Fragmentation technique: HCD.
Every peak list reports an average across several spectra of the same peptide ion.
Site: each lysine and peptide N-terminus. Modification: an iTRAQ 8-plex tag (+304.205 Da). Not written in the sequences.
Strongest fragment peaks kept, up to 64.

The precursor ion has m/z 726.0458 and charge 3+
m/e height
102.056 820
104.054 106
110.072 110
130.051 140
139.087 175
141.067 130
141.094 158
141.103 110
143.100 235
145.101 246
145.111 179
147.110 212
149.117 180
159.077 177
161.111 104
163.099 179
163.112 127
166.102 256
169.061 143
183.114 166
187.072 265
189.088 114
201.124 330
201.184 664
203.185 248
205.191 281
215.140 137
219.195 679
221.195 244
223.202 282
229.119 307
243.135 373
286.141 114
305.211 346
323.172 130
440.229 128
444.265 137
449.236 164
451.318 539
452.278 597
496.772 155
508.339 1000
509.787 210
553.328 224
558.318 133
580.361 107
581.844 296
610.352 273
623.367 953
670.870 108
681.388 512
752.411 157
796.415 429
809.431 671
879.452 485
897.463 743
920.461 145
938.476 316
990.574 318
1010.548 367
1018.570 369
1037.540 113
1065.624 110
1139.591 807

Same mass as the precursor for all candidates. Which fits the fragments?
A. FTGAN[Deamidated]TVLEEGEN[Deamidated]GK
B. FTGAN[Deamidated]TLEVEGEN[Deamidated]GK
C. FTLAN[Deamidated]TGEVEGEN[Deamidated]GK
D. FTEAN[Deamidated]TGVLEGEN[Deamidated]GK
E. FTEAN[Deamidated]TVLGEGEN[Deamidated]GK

Selected: B, FTGAN[Deamidated]TLEVEGEN[Deamidated]GK. The number of matched b and y ions is 12 for A, 15 for B, 11 for C, 8 for D and 8 for E.

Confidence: 99%
Ion assignments: 451.318 -> y1 +K; 508.339 -> y2 +G; 623.367 -> y3 +N[Deamidated]; 752.411 -> y4 +E; 809.431 -> y5 +G; 938.476 -> y6 +E; 1037.540 -> y7 +V; 452.278 -> b1 +F; 553.328 -> b2 +T; 610.352 -> b3 +G; 681.388 -> b4 +A; 796.415 -> b5 +N[Deamidated]; 897.463 -> b6 +T; 1010.548 -> b7 +L; 1139.591 -> b8 +E; 920.461 -> y6-H2O; 879.452 -> b6-H2O; 141.067 -> internal TG-H2O; 159.077 -> internal TG; 187.072 -> internal AN[Deamidated]; 201.124 -> internal EV-CO; 215.140 -> internal TL; 229.119 -> internal EV; 243.135 -> internal LE; 286.141 -> internal VEG; 102.056 -> immonium E; 305.211 -> whole tag